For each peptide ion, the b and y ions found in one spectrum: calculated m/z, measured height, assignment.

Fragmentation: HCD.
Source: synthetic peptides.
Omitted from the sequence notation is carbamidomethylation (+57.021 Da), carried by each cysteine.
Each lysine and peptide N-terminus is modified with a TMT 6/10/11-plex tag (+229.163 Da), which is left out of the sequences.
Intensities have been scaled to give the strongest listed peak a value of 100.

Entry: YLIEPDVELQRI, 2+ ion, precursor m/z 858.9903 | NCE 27
• 1429.778,2.0 = b10
• 1324.747,15.0 = y11
• 1301.719,5.0 = b9
• 1211.663,20.0 = y10
• 1188.635,14.0 = b8
• 1098.579,23.0 = y9
• 1059.592,5.0 = b7
• 969.536,57.0 = y8
• 960.524,61.0 = b6
• 872.484,2.0 = y7
• 793.443,28.0 = b11^2+
• 757.457,100.0 = y6
• 748.444,95.0 = b4
• 658.388,5.0 = y5
• 619.402,48.0 = b3
• 529.346,35.0 = y4
• 506.318,66.0 = b2
• 485.272,1.0 = y8^2+
• 416.262,6.0 = y3
• 393.234,70.0 = b1
• 288.203,6.0 = y2

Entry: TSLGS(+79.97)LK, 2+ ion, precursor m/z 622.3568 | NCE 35
• 588.355,23.0 = b4
• 531.334,31.0 = b3
• 489.360,62.0 = y2
• 457.251,32.0 = y6^2+
• 418.250,42.0 = b2
• 376.276,100.0 = y1
• 331.218,47.0 = b1

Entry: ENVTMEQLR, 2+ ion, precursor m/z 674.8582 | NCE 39
• 1174.598,12.5 = b8
• 1061.513,25.0 = b7
• 990.504,30.0 = y8
• 933.455,45.0 = b6
• 876.461,12.5 = y7
• 804.412,37.5 = b5
• 777.392,22.5 = y6
• 676.345,10.0 = y5
• 673.372,70.0 = b4
• 572.324,40.0 = b3
• 545.304,7.5 = y4
• 473.256,47.5 = b2
• 416.262,45.0 = y3
• 359.213,50.0 = b1
• 288.203,12.5 = y2
• 175.119,100.0 = y1